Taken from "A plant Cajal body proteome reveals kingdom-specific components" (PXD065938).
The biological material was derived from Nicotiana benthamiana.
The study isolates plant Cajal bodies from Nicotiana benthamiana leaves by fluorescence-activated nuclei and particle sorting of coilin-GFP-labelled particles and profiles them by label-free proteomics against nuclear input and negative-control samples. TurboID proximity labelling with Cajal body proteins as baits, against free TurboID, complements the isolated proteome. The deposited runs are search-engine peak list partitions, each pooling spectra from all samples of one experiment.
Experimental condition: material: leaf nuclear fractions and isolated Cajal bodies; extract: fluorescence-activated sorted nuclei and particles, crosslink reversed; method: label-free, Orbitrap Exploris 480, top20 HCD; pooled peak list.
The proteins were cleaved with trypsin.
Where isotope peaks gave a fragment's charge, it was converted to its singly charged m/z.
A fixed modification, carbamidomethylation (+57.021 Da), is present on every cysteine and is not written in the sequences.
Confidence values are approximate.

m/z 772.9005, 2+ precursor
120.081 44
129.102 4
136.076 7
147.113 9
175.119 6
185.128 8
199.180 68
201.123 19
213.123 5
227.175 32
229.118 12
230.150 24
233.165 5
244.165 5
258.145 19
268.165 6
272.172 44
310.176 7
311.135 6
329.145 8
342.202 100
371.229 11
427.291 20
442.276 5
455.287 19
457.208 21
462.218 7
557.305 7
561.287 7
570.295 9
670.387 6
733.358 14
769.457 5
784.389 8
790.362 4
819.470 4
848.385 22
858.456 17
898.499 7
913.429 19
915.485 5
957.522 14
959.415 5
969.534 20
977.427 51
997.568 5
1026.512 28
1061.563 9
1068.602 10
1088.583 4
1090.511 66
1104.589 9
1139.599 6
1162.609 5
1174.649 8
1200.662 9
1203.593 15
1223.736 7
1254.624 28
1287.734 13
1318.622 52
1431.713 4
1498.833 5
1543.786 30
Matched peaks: 147.11 = y1 +K | 310.18 = y2 +Y | 457.21 = y3 +M[Oxidation] | 570.30 = y4 +L | 733.36 = y5 +Y | 848.39 = y6 +D | 977.43 = y7 +E | 1090.51 = y8 +L | 1203.59 = y9 +I | 1318.62 = y10 +D | 1431.71 = y11 +L | 227.18 = b2 +LL | 342.20 = b3 +D | 455.29 = b4 +I | 1088.58 = b9 | 129.10 = y1-18 | 784.39 = y6-64 | 913.43 = y7-64 | 959.42 = y7-18 | 1026.51 = y8-64 | 1139.60 = y9-64 | 1254.62 = y10-64 | 199.18 = a2 | 427.29 = a4 | 201.12 = int(LD-28) | 229.12 = int(LD) | 136.08 = immonium Y
Proposed peptide: LLDILEDYLM[Oxidation]YK [99%]
Calculated monoisotopic mass: 1543.7844 Da
Mass error: +1.3 ppm
Bonds covered: 11 of 11
Neutral mass: 1543.786 Da
Residues the ladder does not order: none